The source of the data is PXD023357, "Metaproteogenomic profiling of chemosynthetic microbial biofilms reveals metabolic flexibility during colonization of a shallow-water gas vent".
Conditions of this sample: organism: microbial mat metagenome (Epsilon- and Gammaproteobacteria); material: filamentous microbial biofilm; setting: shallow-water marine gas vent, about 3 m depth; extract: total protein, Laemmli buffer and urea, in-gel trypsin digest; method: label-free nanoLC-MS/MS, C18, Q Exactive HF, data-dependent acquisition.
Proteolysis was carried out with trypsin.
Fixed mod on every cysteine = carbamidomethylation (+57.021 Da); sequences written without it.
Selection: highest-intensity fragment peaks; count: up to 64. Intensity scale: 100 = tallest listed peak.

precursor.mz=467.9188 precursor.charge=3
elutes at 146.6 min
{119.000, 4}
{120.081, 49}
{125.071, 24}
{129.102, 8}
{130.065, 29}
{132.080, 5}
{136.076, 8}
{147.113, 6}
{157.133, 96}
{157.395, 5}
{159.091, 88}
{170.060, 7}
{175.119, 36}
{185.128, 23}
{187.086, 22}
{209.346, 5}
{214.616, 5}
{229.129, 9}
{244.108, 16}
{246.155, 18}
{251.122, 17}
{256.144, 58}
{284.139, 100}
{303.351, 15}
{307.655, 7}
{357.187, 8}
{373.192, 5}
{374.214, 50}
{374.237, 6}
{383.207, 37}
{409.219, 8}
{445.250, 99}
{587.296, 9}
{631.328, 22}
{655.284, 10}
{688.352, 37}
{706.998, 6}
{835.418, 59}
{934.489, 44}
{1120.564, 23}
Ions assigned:
m/z 120.081: immonium F
m/z 157.133: a2
m/z 159.091: immonium W
m/z 175.119: y1
m/z 185.128: b2
m/z 214.616: y4-NH3++
m/z 229.129: y2-NH3
m/z 244.108: internal GW
m/z 246.155: y2
m/z 256.144: internal PW-CO
m/z 284.139: internal PW
m/z 307.655: y5-NH3++
m/z 357.187: y3-NH3
m/z 374.214: y3
m/z 383.207: internal PWV
m/z 445.250: y4
m/z 587.296: internal PWVFG
m/z 631.328: y5
m/z 688.352: y6
m/z 835.418: y7
m/z 934.489: y8
m/z 1120.564: y9
Candidate sequences:
1. AIPWVFGWAQAR [99%]
Error: -0.5 ppm
Intensity explained: 82%
Cleavages seen: 10 of 11